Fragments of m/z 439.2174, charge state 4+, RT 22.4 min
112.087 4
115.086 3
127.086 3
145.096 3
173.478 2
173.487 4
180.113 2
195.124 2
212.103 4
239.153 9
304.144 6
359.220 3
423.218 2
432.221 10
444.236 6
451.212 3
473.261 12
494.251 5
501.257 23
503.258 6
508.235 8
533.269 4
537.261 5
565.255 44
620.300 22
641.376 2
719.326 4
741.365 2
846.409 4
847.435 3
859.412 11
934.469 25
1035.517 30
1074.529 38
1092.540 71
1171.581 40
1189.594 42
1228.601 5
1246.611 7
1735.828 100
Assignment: RM[Oxidation]FGGPGTASRPSSSRS [99%]
PTMs: oxidation on M2
Molecular formula: C70H116N26O25S
Share of listed intensity explained: 69%
Source protein: Vimentin (VIM, P08670)
Protein's organism: Homo sapiens
Neutral mass: 1752.840 Da
Ion assignments:
112.087 → imm(R-NH3)
212.103 → internal-GGP
304.144 → b2
423.218 → a3
432.221 → y8^2
444.236 → b4-CH4SO
451.212 → b3
501.257 → b5-CH4SO
508.235 → b4
537.261 → a5
565.255 → b5
620.300 → y6
719.326 → b7
846.409 → y8-NH3
934.469 → y9
1035.517 → y10
1074.529 → y11-H2O
1092.540 → y11
1171.581 → y12-H2O
1189.594 → y12
1228.601 → y13-H2O
1246.611 → y13

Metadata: Sample origin: Homo sapiens. The sample: run type: fraction series; strain: SK-N-MC expressing HLA-A*02:01; material: cells; health: Ewing sarcoma; treatment: untreated; extract: HLA class I peptides (bb7.2 immunoprecipitation); fraction: 2. Undigested sample; no protease applied. Source instrument: Orbitrap Fusion.